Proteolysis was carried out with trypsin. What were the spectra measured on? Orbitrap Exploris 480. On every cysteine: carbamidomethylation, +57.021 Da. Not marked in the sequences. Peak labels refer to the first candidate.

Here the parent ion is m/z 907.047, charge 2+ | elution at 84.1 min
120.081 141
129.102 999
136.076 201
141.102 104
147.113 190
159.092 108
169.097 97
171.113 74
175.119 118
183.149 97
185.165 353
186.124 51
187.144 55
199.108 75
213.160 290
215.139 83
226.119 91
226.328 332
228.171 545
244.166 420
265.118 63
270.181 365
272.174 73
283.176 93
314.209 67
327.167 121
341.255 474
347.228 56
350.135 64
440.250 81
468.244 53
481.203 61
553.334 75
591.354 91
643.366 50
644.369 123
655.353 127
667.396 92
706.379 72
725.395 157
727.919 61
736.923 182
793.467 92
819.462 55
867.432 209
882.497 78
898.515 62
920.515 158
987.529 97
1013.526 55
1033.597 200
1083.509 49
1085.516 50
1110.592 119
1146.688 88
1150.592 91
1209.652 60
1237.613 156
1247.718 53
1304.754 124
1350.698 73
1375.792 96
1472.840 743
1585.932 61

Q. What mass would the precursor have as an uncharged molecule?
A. The calculation (m/z − 1.00728) × 2 returns 1812.079 Da.

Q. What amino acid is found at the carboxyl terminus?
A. K, that is, lysine.

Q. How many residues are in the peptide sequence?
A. It contains 17 residues.

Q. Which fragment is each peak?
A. {"147.113": "y1", "347.228": "y3", "591.354": "y5", "706.379": "y6", "819.462": "y7", "920.515": "y8", "1033.597": "y9", "1146.688": "y10", "1247.718": "y11", "1304.754": "y12", "1375.792": "y13", "1472.840": "y14", "736.923": "y14++", "1585.932": "y15", "793.467": "y15++", "228.171": "b2", "341.255": "b3", "129.102": "y1-H2O", "644.369": "y12-NH3++", "727.919": "y14-H2O++", "226.119": "int(PAG)", "314.209": "int(LTV)", "327.167": "int(PAGT)", "440.250": "int(PAGTI)", "553.334": "int(PAGTIL)"}

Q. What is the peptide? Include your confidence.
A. VKIPAGTILTLDMLTVK
Estimated probability: 0.99
Runners-up: none in contention

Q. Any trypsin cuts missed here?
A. Total missed: 1 (after K2).

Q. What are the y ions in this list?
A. y1, y3, y5, y6, y7, y8, y9, y10, y11, y12, y13, y14 and y15.

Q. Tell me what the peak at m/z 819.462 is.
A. m/z 819.462 corresponds to y7, i.e. the last 7 residues (LDMLTVK), charge 1+.